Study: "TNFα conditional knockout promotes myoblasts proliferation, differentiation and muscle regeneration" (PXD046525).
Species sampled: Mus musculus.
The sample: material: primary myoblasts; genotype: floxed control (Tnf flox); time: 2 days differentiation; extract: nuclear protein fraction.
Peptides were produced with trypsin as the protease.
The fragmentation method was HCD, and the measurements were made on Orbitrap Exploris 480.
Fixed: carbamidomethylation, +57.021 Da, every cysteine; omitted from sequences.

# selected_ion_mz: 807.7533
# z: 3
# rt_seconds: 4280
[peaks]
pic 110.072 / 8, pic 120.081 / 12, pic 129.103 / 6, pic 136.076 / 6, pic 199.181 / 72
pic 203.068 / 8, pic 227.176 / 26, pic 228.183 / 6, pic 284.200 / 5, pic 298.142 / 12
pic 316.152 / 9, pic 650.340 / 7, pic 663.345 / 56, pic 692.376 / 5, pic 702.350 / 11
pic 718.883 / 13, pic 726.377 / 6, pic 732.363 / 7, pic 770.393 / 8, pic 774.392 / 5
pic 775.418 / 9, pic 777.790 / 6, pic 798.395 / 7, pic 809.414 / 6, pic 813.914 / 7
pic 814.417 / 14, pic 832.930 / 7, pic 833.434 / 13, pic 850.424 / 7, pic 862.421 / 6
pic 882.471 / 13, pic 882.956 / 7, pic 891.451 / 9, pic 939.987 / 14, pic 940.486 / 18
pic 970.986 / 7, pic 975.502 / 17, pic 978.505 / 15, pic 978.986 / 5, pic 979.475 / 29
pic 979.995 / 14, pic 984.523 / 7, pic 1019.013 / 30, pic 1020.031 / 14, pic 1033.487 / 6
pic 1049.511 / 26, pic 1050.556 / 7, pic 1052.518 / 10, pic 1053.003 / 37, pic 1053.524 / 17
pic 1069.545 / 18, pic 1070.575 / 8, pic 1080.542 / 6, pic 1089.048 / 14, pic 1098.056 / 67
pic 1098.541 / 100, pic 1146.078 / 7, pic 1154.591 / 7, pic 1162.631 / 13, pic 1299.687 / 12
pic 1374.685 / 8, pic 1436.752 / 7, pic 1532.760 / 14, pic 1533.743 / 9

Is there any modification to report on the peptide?
None to report.

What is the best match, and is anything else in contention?
LLGTSADVDIHHLASLDPEVYR [very strong, 99%]

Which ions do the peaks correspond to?
H immonium = 110.07, Y immonium = 136.08, a2 = 199.18, b2 = 227.18, b3 = 284.20, SLD-18 internal = 298.14, SLD internal = 316.15, y11^2+ = 650.34, y5 = 663.35, y12^2+ = 718.88, y13^2+ = 775.42, y14^2+ = 832.93, y14^2+ M+1 = 833.43, y15^2+ = 882.47, y7 = 891.45, y16^2+ = 939.99, y16^2+ M+1 = 940.49, y17^2+ = 975.50, y8 = 978.51, y18^2+ = 1019.01, y9 = 1049.51, y19^2+ = 1069.55, y20-18^2+ = 1089.05, y20^2+ = 1098.06, y21-17^2+ = 1146.08, y21^2+ = 1154.59, y10 = 1162.63, y11 = 1299.69, y12 = 1436.75, y13-17 = 1532.76

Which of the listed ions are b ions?
b2 and b3.

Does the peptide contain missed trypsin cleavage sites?
None were missed.

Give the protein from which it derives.
Ubiquitin-protein ligase E3C (Ube3c, Q80U95), residues 847 to 868.